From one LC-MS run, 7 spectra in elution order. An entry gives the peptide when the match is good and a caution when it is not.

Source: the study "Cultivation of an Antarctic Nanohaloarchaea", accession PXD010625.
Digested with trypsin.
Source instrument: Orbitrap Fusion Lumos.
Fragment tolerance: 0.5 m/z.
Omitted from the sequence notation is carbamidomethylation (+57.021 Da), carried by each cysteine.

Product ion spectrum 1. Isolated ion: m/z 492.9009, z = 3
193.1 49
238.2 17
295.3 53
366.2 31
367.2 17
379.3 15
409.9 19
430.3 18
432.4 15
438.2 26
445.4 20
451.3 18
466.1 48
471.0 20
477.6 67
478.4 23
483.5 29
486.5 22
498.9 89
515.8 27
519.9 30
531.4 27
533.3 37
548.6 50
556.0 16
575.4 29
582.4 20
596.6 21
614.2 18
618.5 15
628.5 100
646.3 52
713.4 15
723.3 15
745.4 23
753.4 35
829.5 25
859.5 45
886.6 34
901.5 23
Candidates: no reliable match

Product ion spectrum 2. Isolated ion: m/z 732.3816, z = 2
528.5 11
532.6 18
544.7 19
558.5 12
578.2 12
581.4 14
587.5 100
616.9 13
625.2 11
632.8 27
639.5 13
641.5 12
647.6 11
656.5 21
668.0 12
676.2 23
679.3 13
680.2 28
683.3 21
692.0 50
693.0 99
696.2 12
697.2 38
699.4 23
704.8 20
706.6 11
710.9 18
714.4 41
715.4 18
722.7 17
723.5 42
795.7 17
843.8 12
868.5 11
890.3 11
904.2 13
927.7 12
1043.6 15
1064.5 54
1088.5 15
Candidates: no reliable match

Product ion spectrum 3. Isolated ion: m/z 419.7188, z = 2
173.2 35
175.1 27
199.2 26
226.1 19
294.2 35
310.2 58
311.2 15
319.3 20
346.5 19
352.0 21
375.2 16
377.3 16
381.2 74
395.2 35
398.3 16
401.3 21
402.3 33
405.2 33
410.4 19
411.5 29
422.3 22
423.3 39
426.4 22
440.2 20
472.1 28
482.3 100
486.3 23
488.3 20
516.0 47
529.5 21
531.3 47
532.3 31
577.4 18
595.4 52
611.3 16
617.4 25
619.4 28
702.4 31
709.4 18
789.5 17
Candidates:
1) ENLTAYK [0.95]
Calculated mass: 837.4232 Da; Precursor mass error: -0.2 ppm; Cleavages seen: 5 of 6; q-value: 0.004
Matched peaks:
* 226.1 = b_2-H2O
* 310.2 = y_2
* 381.2 = y_3
* 440.2 = b_4-H2O
* 482.3 = y_4
* 577.4 = y_5-H2O
* 595.4 = y_5
* 709.4 = y_6

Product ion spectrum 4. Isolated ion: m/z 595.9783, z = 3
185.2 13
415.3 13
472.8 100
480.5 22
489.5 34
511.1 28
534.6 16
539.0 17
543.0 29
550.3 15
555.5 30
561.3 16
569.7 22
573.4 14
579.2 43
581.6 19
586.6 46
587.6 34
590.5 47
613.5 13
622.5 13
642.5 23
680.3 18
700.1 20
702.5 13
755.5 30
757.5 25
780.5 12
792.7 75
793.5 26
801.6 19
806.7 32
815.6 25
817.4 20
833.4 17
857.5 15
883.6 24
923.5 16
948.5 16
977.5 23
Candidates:
1) ALADGDREAAAATLRER [0.40]
Matched peaks:
* 185.2 = b_2
* 472.8 = y_13^3+
* 511.1 = y_14^3+
* 573.4 = y_4
* 613.5 = y_11-H2O^2+
* 622.5 = y_11^2+
* 680.3 = y_12^2+
* 801.6 = y_15^2+
* 806.7 = b_16^2+

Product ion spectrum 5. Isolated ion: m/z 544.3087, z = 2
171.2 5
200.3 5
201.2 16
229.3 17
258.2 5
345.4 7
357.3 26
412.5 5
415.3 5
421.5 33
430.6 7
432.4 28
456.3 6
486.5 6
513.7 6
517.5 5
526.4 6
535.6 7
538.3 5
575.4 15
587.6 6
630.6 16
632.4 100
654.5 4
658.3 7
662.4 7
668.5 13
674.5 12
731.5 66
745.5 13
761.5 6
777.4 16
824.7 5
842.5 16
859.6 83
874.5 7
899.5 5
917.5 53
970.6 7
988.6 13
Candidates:
1) VEQVSISGIR [0.90]
Calculated mass: 1086.6033 Da; Precursor mass error: -0.4 ppm; Cleavages seen: 6 of 9; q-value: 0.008
Matched peaks:
* 201.2 = a_2
* 229.3 = b_2
* 345.4 = y_3
* 357.3 = b_3
* 415.3 = y_4-NH3
* 421.5 = y_8-H2O^2+
* 430.6 = y_8^2+
* 432.4 = y_4
* 456.3 = b_4
* 526.4 = b_5-NH3
* 535.6 = prec-H2O^2+
* 632.4 = y_6
* 731.5 = y_7
* 842.5 = y_8-NH3
* 859.6 = y_8
* 970.6 = y_9-H2O
* 988.6 = y_9

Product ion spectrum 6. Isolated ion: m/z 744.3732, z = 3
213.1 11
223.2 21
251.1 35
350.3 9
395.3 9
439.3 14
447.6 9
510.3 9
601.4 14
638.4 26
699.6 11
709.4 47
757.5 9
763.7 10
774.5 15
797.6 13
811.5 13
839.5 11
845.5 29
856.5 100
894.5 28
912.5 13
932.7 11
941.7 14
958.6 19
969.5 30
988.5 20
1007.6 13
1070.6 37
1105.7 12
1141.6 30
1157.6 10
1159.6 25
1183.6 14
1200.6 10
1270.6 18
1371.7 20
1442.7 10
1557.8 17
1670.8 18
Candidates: no peptide assigned

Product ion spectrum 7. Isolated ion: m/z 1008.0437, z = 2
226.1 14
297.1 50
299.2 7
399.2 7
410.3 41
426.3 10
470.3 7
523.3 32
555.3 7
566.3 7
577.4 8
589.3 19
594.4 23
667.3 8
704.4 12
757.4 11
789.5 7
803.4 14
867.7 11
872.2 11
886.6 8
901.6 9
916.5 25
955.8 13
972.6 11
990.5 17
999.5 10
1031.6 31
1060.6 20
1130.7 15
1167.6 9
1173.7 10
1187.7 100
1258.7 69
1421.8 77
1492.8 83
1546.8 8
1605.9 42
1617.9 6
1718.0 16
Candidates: unknown